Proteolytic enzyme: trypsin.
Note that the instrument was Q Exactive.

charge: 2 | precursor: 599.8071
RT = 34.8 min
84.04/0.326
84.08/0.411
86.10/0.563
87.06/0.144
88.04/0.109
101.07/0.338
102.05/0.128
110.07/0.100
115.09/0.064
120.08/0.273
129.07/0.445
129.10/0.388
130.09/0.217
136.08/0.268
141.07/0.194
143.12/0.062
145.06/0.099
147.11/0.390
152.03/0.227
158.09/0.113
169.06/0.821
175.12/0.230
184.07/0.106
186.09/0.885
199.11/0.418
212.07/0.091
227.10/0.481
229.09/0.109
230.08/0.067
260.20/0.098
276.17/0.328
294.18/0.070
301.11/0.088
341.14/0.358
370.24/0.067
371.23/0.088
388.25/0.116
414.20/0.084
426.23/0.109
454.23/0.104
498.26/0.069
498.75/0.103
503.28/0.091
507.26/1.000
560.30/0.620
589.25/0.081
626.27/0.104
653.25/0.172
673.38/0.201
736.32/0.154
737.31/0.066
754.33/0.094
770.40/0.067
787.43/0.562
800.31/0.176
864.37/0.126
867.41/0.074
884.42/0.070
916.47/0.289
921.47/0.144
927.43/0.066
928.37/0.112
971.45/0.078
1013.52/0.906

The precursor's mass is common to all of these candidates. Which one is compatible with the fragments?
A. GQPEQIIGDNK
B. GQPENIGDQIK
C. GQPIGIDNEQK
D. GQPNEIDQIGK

B fits best. Matched b and y ions per candidate: 6 for A, 11 for B, 5 for C and 8 for D.

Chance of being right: 0.99
Peak assignments:
m/z 507.26: y9(2+)
m/z 1013.52: y9
m/z 186.09: b2
m/z 169.06: b2-17
m/z 560.30: y5
m/z 86.10: imm L/I
m/z 787.43: y7
m/z 227.10: internal PE
m/z 199.11: internal PE-28
m/z 84.08: imm K-17
m/z 147.11: y1
m/z 129.10: y1-18
m/z 341.14: internal PEN
m/z 101.07: imm Q
m/z 84.04: imm E-18
m/z 916.47: y8
m/z 130.09: y1-17
m/z 673.38: y6
m/z 87.06: imm N
m/z 102.05: imm E
m/z 388.25: y3
m/z 158.09: a2
m/z 88.04: imm D
m/z 626.27: internal PENIGD
m/z 454.23: internal PENI
m/z 498.75: y9-17(2+)
m/z 260.20: y2
m/z 503.28: y4
m/z 301.11: internal GDQ
m/z 371.23: y3-17
m/z 414.20: internal ENIG
m/z 498.26: y9-18(2+)
m/z 770.40: y7-17
m/z 370.24: y3-18